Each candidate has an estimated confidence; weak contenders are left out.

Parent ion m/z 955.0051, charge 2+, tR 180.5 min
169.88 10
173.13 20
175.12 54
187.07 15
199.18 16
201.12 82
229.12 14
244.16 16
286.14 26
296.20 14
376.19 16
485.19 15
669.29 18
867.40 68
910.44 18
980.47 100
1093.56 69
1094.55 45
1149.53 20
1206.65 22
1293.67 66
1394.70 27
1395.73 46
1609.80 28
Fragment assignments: 175.12 y1, 376.19 y4, 867.40 y8, 980.47 y9, 1093.56 y10, 1206.65 y11, 1293.67 y12, 1394.70 y13, 1609.80 y15, 201.12 b2, 173.13 a2
Peptide call: SLVSQTSLIIAQYESGGR, 99%
Modified residues: none
Elemental formula: C82H137N23O29
Calculated monoisotopic mass: 1907.9953 Da
Precursor mass error: +0.2 ppm
Share of listed intensity explained: 67%
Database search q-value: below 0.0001
Protein: Probable transcriptional regulator (PA1520, Q9I3J3)
Position in protein: 168-185
Organism: Pseudomonas aeruginosa

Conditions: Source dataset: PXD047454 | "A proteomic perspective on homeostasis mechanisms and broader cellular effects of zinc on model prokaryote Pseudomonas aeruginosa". Species sampled: Pseudomonas aeruginosa PAO1. Recorded for this sample: material: cells; medium: M9 minimal medium; time: 16 h (mid-log phase). Digestion enzyme: trypsin. Instrument: Q Exactive.